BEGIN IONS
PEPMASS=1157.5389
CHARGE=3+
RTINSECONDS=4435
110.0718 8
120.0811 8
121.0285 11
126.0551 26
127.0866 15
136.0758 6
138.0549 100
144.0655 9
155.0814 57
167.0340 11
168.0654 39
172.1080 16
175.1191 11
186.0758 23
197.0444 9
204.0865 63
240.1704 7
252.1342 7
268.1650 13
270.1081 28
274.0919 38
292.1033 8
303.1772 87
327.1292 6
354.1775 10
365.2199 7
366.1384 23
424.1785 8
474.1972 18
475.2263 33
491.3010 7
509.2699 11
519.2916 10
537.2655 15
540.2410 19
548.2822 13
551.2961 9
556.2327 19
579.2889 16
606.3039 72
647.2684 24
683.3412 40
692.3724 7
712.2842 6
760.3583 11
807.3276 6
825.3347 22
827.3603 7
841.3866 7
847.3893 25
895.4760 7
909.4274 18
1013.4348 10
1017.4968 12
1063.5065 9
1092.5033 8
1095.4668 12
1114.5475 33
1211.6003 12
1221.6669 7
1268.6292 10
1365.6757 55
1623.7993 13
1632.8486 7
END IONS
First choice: GDPGFPGAQGEPGSQGEPGDPGLPGPPGLSIGDGDQR with an M+1 precursor [0.90]
Modifications: none
Share of listed intensity explained: 53%
Bonds covered: 16 of 36
Protein: Collagen alpha-2(IV) chain (COL4A2, P08572)
Protein positions: 363-399
Measured neutral mass: 3469.595 Da (M+1 peak)
Peak assignments: 120.0811: imm. F, 127.0866: int PG-CO, 155.0814: int PG, 175.1191: y1, 252.1342: int PGP, 268.1650: int PGL, 270.1081: b3, 303.1772: y2, 327.1292: b4, 354.1775: int PGAQ, 365.2199: int PGLP, 474.1972: b5, 475.2263: y4, 519.2916: int PGLPGP, 537.2655: int PGDPGL, 540.2410: int PGAQGE, 556.2327: int PGSQGE, 606.3039: y12²⁺, 647.2684: y6, 683.3412: y14²⁺, 760.3583: y7, 827.3603: b9, 847.3893: y8, 1013.4348: b11, 1017.4968: y10, 1114.5475: y11, 1211.6003: y12, 1268.6292: y13, 1365.6757: y14

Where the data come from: This sample is of Homo sapiens origin. Sample details: strain: normal human dermal fibroblasts (primary); material: cell culture supernatant (secreted proteins); treatment: untreated control; method: label-free DDA, Q Exactive. Proteins were cut into peptides with trypsin. Acquired with HCD fragmentation.